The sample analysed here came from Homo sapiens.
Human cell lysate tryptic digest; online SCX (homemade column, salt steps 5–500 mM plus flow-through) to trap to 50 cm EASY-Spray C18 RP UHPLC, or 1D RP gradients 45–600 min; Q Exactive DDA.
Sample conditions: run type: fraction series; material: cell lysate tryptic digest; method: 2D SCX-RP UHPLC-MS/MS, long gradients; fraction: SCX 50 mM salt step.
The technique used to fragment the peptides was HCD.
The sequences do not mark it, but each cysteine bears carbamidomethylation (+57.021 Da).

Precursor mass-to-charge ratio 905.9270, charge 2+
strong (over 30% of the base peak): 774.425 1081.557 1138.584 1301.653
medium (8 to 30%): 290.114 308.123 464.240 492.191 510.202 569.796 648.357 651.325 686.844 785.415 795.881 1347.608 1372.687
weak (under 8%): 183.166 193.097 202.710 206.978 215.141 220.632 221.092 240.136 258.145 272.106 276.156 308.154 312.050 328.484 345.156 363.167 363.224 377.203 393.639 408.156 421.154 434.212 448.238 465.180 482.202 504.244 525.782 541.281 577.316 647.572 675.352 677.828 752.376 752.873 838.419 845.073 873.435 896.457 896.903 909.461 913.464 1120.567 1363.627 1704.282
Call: GYSMAYGPAQHAISTEK
Estimated confidence: 0.99
Mods: none
Chemical formula: C79H119N21O26S
Calculated monoisotopic mass: 1809.8356 Da
Precursor error: +2.1 ppm
Matched intensity: 69%
Cleavages seen: 13 of 16
Protein: 14 kDa phosphohistidine phosphatase (PHPT1, Q9NRX4)
Residues: 92-108
Species: Homo sapiens
Measured neutral mass: 1809.839 Da
Explained peaks: {"a2": 193.097, "b2": 221.092, "y2-H2O": 258.145, "y2": 276.156, "b3-H2O": 290.114, "b3": 308.123, "y3": 377.203, "b4-H2O": 421.154, "internal PAQH": 434.212, "y8-H2O²⁺": 448.238, "y4": 464.240, "b5-H2O": 492.191, "b5": 510.202, "y10²⁺": 541.281, "y11²⁺": 569.796, "y5": 577.316, "y6": 648.357, "y12²⁺": 651.325, "y13²⁺": 686.844, "y14²⁺": 752.376, "y14²⁺+i": 752.873, "y7": 785.415, "y15²⁺": 795.881, "y8-NH3": 896.457, "y8": 913.464, "y10": 1081.557, "y11-H2O": 1120.567, "y11": 1138.584, "y12": 1301.653, "b13": 1347.608, "y13": 1372.687}